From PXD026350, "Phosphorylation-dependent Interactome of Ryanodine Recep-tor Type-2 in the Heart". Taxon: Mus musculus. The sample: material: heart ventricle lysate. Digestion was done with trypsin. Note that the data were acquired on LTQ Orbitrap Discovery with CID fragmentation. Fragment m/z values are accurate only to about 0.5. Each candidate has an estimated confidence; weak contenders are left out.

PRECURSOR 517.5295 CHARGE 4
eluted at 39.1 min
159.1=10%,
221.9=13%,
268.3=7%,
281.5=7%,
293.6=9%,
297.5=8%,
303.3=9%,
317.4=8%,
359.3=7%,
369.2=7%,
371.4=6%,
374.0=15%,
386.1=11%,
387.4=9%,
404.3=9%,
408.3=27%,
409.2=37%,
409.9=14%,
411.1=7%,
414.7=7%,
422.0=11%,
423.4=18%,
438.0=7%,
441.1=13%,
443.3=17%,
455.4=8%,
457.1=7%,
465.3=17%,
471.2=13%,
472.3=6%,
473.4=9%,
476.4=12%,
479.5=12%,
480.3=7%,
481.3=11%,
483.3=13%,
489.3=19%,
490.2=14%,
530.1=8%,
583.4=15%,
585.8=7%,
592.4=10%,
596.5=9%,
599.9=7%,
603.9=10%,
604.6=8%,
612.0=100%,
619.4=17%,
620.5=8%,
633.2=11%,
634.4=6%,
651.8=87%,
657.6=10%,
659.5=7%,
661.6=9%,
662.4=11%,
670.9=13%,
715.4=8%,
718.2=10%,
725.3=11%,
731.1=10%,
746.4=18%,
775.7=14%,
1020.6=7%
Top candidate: unassigned